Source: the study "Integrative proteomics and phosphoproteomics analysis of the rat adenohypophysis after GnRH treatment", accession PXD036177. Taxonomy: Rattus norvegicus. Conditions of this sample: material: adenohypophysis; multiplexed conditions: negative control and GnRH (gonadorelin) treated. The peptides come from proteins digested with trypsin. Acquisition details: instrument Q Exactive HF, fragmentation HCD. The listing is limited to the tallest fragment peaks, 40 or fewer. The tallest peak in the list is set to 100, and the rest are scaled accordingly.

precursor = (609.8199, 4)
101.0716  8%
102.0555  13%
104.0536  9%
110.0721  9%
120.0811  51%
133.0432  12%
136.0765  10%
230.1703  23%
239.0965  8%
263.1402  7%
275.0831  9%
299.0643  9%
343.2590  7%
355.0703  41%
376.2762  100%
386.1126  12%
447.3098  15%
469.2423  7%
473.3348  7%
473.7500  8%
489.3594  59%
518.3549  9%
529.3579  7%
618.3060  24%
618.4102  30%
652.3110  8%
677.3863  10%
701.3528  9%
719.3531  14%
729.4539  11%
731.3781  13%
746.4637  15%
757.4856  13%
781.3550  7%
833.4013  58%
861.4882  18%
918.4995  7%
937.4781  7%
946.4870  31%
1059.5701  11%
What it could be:
1. [TMT6plex]-SWDTNLIEC[Carbamidomethyl]NLDQELK[TMT6plex] (99%)
Elemental formula: C100[13C]8H172N24[15N]2O35S
Calculated mass: 2435.2408 Da
Precursor mass error: +4.0 ppm
Matched intensity: 60%
Bonds covered: 10 of 15
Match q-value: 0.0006
Protein: Microtubule-associated protein 1B (Map1b, P15205)
Residues: 65-80
Species: Rattus norvegicus
Neutral mass: 2435.250 Da
Residues the ladder does not order: S1-D3, E8-L11
Labelled peaks: 101.0716: Imm-Q | 102.0555: Imm-E | 133.0432: Imm-C(cam) | 230.1703: tag ion | 275.0831: internal C[Carbamidomethyl]N | 376.2762: y1 | 489.3594: y2 | 618.3060: b3 | 618.4102: y3 | 701.3528: b4-H2O | 719.3531: b4 | 746.4637: y4 | 833.4013: b5 | 861.4882: y5 | 946.4870: b6 | 1059.5701: b7